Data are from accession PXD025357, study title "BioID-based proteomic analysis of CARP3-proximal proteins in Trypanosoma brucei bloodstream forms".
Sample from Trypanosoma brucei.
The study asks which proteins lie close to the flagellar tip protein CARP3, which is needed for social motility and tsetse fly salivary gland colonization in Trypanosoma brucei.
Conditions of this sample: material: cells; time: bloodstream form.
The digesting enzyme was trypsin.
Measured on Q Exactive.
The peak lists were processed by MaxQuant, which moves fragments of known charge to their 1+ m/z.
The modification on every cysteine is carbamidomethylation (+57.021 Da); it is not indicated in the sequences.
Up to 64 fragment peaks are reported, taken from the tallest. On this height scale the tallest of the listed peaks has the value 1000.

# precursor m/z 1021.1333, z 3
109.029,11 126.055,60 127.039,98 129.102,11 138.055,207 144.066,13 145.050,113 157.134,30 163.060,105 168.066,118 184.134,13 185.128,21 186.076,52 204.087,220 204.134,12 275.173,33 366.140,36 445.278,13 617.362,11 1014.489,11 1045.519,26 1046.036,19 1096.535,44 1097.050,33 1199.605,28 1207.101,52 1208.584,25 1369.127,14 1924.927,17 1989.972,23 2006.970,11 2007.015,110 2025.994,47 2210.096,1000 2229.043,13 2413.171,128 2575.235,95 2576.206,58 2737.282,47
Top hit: ALTGAETAEFRN[Glycan:HexNAc2Hex4]ETAGIAGK (high)
PTMs: an N-glycan of composition HexNAc2Hex4 on N12 | Molecular formula: C125H205N27O61 | Calculated mass: 3060.3769 Da | Share of listed intensity explained: 74% | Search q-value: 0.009 | Residues the ladder does not order: A1-L2, T3-E13, T14-A15, G16-I17, G19-K20
Annotated peaks:
109.029,11[?] 126.055,60[?] 127.039,98[?] 129.102,11[y(1)-H2O] 138.055,207[HexNAc fragment oxonium] 144.066,13[HexNAc fragment oxonium] 145.050,113[?] 157.134,30[a(2)] 163.060,105[?] 168.066,118[HexNAc-2H2O oxonium] 184.134,13[?] 185.128,21[b(2)] 186.076,52[HexNAc-H2O oxonium] 204.087,220[HexNAc oxonium] 204.134,12[y(2)] 275.173,33[y(3)] 366.140,36[HexHexNAc oxonium] 445.278,13[y(5)] 617.362,11[y(7)] 1014.489,11[?] 1045.519,26[?] 1046.036,19[?] 1096.535,44[?] 1097.050,33[?] 1199.605,28[?] 1207.101,52[Y2(2+)] 1208.584,25[?] 1369.127,14[?] 1924.927,17[?] 1989.972,23[?] 2006.970,11[?] 2007.015,110[Y0] 2025.994,47[?] 2210.096,1000[Y1] 2229.043,13[?] 2413.171,128[Y2] 2575.235,95[Y3] 2576.206,58[?] 2737.282,47[Y4]